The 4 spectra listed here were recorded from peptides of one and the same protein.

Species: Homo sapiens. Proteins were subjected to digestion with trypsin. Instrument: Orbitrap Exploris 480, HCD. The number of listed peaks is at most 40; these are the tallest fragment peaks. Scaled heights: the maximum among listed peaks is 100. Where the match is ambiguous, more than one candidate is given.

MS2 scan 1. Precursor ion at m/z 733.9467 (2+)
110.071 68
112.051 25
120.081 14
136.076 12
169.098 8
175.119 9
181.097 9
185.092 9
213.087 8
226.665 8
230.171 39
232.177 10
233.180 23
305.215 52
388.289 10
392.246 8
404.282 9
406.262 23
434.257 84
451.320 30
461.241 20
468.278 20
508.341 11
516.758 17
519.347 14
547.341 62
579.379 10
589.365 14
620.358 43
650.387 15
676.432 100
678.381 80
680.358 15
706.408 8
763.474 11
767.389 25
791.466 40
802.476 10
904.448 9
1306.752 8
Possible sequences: {"[+304.2071]-EIMIPAGK[+304.2071]": "99%"}
Peaks accounted for:
169.098,PA internal
305.215,intact tag
406.262,a1
434.257,b1
451.320,y1
508.341,y2
519.347,a2
547.341,b2
579.379,y3
650.387,a3
676.432,y4
678.381,b3
763.474,a4
791.466,b4

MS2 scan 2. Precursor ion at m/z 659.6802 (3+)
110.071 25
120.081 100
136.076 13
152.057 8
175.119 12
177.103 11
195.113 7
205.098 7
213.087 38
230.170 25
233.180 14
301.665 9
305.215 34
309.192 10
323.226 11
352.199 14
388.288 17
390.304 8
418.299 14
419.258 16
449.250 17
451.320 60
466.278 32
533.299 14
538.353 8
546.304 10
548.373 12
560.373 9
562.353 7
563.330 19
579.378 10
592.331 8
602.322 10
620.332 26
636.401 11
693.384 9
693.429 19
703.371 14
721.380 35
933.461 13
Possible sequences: {"[+304.2071]-NNSTPDFGFGGQK[+304.2071]": "99%"}
Peaks accounted for:
120.081,imm(F)
177.103,FG-CO internal
205.098,FG internal
213.087,PD internal
305.215,intact tag
419.258,b1
451.320,y1
533.299,b2
562.353,y2-NH3
579.378,y2
592.331,a3
602.322,b3-H2O
620.332,b3
636.401,y3
693.384,a4
703.371,b4-H2O
721.380,b4
933.461,b6

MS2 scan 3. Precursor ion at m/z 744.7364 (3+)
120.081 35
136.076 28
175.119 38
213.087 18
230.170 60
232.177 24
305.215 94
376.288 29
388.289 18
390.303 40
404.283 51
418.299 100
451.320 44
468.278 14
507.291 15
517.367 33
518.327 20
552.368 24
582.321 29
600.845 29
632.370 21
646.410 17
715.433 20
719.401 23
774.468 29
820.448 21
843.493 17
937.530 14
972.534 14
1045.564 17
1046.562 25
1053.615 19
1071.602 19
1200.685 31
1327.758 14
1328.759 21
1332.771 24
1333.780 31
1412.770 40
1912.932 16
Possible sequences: {"[+304.2071]-VNNSTPDFGFGGQK[+304.2071]R": "99%"}
Peaks accounted for:
120.081,imm(F)
175.119,y1
305.215,intact tag
376.288,a1
404.283,b1
518.327,b2
600.845,y8^2
632.370,b3
719.401,b4
820.448,b5
1053.615,y7
1200.685,y8
1412.770,y10

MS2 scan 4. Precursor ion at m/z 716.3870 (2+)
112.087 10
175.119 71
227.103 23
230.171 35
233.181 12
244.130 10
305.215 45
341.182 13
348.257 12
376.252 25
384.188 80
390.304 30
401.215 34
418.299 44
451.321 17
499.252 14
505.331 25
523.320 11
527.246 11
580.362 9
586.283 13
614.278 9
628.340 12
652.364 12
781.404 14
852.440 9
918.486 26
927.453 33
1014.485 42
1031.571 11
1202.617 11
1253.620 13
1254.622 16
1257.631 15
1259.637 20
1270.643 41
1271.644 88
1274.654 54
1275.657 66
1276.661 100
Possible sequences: {"[+304.2071]-ISPDSGGLPER": "99%"}
Peaks accounted for:
112.087,imm(R-NH3)
175.119,y1
305.215,intact tag
384.188,y3-NH3
390.304,a1
401.215,y3
418.299,b1
505.331,b2
527.246,PDSGGL internal
628.340,y6
918.486,b7
927.453,y9
1014.485,y10
1031.571,b8

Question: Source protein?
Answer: Far upstream element-binding protein 2 (KHSRP, Q92945).

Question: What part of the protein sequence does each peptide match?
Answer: VNNSTPDFGFGGQKR (96-110), NNSTPDFGFGGQK (97-109), ISPDSGGLPER (180-190), EIMIPAGK (237-244).

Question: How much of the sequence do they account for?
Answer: The protein has 711 residues and they cover 34 of them (5%).